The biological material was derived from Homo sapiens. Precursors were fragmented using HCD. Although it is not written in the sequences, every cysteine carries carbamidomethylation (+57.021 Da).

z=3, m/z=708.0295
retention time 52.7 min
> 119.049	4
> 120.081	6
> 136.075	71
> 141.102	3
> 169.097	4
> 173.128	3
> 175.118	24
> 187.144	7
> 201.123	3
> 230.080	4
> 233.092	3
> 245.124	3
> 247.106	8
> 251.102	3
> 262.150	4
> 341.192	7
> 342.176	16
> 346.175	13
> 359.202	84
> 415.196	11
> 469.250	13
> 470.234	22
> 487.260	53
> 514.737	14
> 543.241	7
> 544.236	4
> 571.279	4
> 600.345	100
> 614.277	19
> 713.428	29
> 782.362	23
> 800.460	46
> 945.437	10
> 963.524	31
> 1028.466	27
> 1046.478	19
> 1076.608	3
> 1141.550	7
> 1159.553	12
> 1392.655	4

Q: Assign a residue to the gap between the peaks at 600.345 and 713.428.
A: The gap amounts to 113.083; the matching residue is leucine or isoleucine (L/I) at residue mass 113.084.

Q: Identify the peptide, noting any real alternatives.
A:
1. APTSQEPAYTLYSLIQPSR | 0.99

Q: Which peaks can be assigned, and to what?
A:
* 136.075 = imm(Y)
* 141.102 = a(2)
* 169.097 = b(2)
* 173.128 = internal SL-CO
* 175.118 = y(1)
* 201.123 = internal SL
* 233.092 = internal YS-H2O
* 245.124 = y(2)-NH3
* 251.102 = internal YS
* 262.150 = y(2)
* 341.192 = y(3)-H2O
* 342.176 = y(3)-NH3
* 359.202 = y(3)
* 469.250 = y(4)-H2O
* 470.234 = y(4)-NH3
* 487.260 = y(4)
* 543.241 = internal PTSQE
* 600.345 = y(5)
* 614.277 = b(6)
* 713.428 = y(6)
* 782.362 = b(8)
* 800.460 = y(7)
* 945.437 = b(9)
* 963.524 = y(8)
* 1028.466 = b(10)-H2O
* 1046.478 = b(10)
* 1076.608 = y(9)
* 1141.550 = b(11)-H2O
* 1159.553 = b(11)

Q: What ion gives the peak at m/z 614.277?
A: At m/z 614.277 the ion is b(6), which denotes the first 6 residues (APTSQE), charge 1+.

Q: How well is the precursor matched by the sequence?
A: Error -3.6 ppm vs. calculated m/z 708.0320.

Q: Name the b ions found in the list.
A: b2, b6, b8, b9, b10 and b11.